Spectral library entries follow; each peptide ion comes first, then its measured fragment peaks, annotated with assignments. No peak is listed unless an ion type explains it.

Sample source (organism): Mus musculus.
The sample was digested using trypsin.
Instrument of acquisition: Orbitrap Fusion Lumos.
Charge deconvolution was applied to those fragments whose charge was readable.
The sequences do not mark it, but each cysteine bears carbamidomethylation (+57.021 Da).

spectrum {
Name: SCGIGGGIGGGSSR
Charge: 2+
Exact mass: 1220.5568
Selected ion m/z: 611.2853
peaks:
175.1191	16 y1
218.0598	15 internal-CG
220.0753	29 a2
248.0705	126 b2
305.0923	268 b3
331.1451	17 internal-CGI
390.1821	89 a4
418.1773	23 b4
463.2276	37 y5
503.2222	21 y6-17
520.2490	193 y6
571.2310	12 b7-18
633.3339	52 y7
690.3545	83 y8
747.3763	201 y9
786.3869	14 y10-18
787.3749	26 y10-17
804.3973	999 y10
917.4810	121 y11
956.4919	19 y12-18
957.4796	13 y12-17
974.5025	461 y12
}
Conf.: 0.99

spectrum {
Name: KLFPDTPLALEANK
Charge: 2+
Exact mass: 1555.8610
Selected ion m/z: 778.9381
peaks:
147.1126	123 y1
261.1566	144 y2
314.1353	114 internal-PDT
361.2585	82 a3
371.2457	235 b3-18
389.2552	235 b3
584.8162	94 y11^2+
645.3506	85 y6
658.3443	181 y12^2+
855.4905	322 y8
956.5426	160 y9
983.5549	125 b9
1071.5720	258 y10
1096.6313	75 b10
1168.6196	999 y11
1225.6836	78 b11
1315.6904	301 y12
1428.7665	106 y13
}
Conf.: 0.99

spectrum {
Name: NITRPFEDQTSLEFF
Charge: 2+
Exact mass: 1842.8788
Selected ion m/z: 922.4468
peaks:
166.0864	186 y1
173.1284	117 internal-SL-28
200.1395	288 a2
201.1239	128 internal-SL
228.1344	164 b2
243.1345	122 internal-LE
249.1245	176 internal-FE-28
277.1187	104 internal-FE
313.1549	453 y2
485.2845	298 b4
551.2703	118 b9^2+
592.7917	195 b10-18^2+
593.2814	102 b10-17^2+
601.7931	167 b10^2+
636.3033	191 b11-18^2+
766.3698	96 b13^2+
858.4498	258 b7
973.4756	536 b8
1184.5607	137 b10-18
1202.5802	303 b10
1271.5984	508 b11-18
1289.6139	472 b11
1374.7037	285 a12
1402.6938	213 b12
1503.7415	355 a13
1531.7412	999 b13
}
Conf.: 0.99